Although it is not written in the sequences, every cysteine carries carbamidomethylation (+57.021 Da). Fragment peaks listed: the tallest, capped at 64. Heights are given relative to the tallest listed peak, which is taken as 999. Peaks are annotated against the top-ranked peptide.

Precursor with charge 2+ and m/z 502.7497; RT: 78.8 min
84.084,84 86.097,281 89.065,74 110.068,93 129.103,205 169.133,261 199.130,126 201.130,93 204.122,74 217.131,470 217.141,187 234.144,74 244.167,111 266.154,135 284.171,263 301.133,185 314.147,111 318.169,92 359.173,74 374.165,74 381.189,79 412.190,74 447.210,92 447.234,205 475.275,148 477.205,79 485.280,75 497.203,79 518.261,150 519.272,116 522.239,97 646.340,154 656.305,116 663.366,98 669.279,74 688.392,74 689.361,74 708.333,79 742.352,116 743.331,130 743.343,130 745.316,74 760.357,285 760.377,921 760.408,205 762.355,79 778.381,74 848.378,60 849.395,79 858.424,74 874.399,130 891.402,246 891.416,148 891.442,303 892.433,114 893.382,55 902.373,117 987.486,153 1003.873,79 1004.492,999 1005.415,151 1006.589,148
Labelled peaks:
y2: 284.171
y3: 447.234
y5: 646.340
y6: 760.377
y7: 891.416
b3: 359.173
y1-H2O: 129.103
y6-NH3: 743.343
y7-NH3: 874.399
a2: 217.141
p: 1004.492
int(NQA): 314.147
immonium L/I: 86.097
Candidate peptides:
- IMNQAYHK	confident, 98%
Modifications: none; Molecular formula: C44H69N13O12S; Error: -6.1 ppm; Matched intensity: 39%; Backbone bonds with an ion: 5 of 7; Precursor neutral mass: 1003.485 Da

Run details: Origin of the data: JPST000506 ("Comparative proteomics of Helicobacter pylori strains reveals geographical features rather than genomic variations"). Recorded for this sample: organism: Helicobacter pylori. Digested with trypsin.